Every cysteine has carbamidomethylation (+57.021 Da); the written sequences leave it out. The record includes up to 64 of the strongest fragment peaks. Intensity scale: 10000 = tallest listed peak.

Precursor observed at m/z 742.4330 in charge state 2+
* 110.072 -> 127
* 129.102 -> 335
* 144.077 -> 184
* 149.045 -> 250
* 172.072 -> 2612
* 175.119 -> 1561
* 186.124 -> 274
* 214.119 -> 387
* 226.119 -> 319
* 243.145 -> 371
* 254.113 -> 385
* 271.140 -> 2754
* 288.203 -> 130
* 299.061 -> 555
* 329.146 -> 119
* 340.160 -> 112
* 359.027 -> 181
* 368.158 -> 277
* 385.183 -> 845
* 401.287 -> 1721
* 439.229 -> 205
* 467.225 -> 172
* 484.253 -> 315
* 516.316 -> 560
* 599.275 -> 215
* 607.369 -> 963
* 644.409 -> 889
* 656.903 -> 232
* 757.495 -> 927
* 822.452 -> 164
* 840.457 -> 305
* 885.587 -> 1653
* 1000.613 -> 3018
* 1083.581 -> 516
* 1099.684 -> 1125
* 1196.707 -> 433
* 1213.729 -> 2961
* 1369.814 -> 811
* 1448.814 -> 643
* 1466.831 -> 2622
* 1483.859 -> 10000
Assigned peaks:
mz,ion
175.119,y1 +R
288.203,y2 +I
401.287,y3 +L
516.316,y4 +D
644.409,y5 +K
757.495,y6 +L
885.587,y7 +K
1000.613,y8 +D
1099.684,y9 +V
1213.729,y10 +N
607.369,y10^2
656.903,y11^2 +V
1369.814,y12 +G
172.072,b2 +NG
271.140,b3 +V
385.183,b4 +N
484.253,b5 +V
599.275,b6 +D
840.457,b8 +KL
1083.581,b10 +KD
1196.707,y10-17
254.113,b3-17
368.158,b4-17
467.225,b5-17
822.452,b8-18
144.077,a2
243.145,a3
1483.859,precursor
186.124,internal-VN-28
214.119,internal-VN
329.146,internal-NVD
Hits:
* NGVNVDKLKDLIR 99%
Calculated mass: 1482.8518 Da
Precursor error: -0.3 ppm
Intensity explained: 87%
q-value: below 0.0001
Protein: Ferritin, Dps family protein (dps3, A0A060HM71)
Residues: 25-37
Observed mass: 1482.851 Da
Order not shown by the fragments: none

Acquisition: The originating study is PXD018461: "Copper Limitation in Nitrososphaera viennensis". Organism(s): Nitrososphaera viennensis EN76. Sample conditions: strain: EN76; material: cells; treatment: copper limitation (TETA chelator); time: 13 days; extract: TRIzol protein extract. Proteolytic enzyme: trypsin. Spectra were acquired on Q Exactive Plus. Processing: isotope clusters collapsed and converted to charge 1; other peaks left as measured.